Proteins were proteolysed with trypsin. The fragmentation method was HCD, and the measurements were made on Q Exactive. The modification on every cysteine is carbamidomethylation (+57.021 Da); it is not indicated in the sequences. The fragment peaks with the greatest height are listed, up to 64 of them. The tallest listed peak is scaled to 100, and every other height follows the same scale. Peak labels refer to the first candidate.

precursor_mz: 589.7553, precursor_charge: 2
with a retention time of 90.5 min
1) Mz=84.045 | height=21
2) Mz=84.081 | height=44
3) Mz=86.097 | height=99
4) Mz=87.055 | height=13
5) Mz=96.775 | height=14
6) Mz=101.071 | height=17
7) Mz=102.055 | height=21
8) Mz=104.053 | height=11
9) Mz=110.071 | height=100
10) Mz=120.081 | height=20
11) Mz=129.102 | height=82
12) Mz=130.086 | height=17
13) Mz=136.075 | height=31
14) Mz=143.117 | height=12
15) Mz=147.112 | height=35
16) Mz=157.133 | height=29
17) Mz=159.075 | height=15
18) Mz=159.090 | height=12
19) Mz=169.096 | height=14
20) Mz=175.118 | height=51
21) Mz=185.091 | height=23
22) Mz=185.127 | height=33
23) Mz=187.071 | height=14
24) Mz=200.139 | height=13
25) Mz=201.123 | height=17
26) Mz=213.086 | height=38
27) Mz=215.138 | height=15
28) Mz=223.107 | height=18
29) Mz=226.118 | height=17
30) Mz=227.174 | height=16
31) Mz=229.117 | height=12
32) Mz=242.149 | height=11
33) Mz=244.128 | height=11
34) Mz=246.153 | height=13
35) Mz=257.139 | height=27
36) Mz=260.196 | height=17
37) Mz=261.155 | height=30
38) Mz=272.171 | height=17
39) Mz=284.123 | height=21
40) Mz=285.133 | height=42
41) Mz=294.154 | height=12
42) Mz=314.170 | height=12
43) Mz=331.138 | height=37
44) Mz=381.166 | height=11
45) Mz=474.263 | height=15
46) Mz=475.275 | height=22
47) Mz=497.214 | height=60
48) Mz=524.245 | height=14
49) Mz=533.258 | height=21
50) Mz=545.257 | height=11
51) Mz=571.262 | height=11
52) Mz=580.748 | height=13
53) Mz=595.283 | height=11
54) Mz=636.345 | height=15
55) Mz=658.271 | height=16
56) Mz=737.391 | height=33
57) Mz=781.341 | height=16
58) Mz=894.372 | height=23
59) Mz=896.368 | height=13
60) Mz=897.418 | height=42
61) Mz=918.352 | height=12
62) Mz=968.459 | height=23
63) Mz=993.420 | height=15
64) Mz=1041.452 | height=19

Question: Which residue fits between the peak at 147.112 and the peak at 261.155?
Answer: gap=114.043; residue=asparagine (N); residue mass=114.043

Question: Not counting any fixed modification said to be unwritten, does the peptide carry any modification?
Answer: Nope.

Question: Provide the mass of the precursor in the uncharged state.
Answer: Subtract 1.00728 from the m/z and multiply the result by 2: 1177.496 Da.

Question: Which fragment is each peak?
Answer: y1 147.112 | y2 261.155 | y8 894.372 | y9 1041.452 | b2 285.133 | b6 658.271 | b8 918.352 | y1-H2O 129.102 | y1-NH3 130.086 | y2-NH3 244.128 | b3-H2O 381.166 | a2 257.139 | prec-H2O²⁺ 580.748 | imm(E-H2O) 84.045 | imm(K-NH3) 84.081 | imm(N) 87.055 | imm(E) 102.055 | imm(M) 104.053 | imm(H) 110.071 | imm(F) 120.081

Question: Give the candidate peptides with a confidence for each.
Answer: {"HFNMGAMENK": "high"}